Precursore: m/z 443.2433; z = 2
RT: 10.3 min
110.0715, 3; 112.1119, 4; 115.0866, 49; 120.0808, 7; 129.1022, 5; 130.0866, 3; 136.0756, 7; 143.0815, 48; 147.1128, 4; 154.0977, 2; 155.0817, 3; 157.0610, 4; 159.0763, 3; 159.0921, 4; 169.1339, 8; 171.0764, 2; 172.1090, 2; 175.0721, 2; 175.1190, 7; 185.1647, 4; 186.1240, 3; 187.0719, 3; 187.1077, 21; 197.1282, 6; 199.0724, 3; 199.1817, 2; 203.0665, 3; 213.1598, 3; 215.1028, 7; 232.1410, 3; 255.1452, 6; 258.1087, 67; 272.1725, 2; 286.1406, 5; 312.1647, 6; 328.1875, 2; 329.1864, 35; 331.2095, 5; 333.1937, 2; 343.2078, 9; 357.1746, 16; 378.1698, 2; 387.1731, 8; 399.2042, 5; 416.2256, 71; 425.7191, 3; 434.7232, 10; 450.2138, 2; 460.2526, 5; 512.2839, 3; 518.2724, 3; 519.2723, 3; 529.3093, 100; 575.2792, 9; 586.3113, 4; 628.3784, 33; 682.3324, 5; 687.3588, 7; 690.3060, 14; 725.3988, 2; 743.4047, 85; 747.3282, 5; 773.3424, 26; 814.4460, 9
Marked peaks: a2 (115.09), b2 (143.08), int GP (155.08), int AD-CO (159.08), y1 (175.12), int VI-CO (185.16), int AD (187.07), int DV-CO (187.11), int VI (213.16), int DV (215.10), y2-NH3 (255.15), b3 (258.11), y2 (272.17), int ADV (286.14), y3-NH3 (312.16), int DVI (328.19), b4 (357.17), y4 (416.23), y5-NH3 (512.28), y5 (529.31), y6 (628.38), y7-H2O (725.40), y7 (743.40), y8 (814.45)
Best hit: AADVISGPR
Confidence in the match: 0.99
Calculated mass: 884.4716 Da; Mass error: +0.5 ppm; Intensity explained: 70%; Backbone bonds with an ion: 7 of 8; Order not fixed by the main ion series: S6-G7

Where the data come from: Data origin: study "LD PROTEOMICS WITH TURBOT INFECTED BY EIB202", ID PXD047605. The sample originates from Scophthalmus maximus. The sample: material: liver lipid droplets; time: 48 hours post-injection; treatment: PBS injection (control). Protein cleavage by trypsin. The mass spectrometer used was Q Exactive HF, with HCD as the fragmentation method.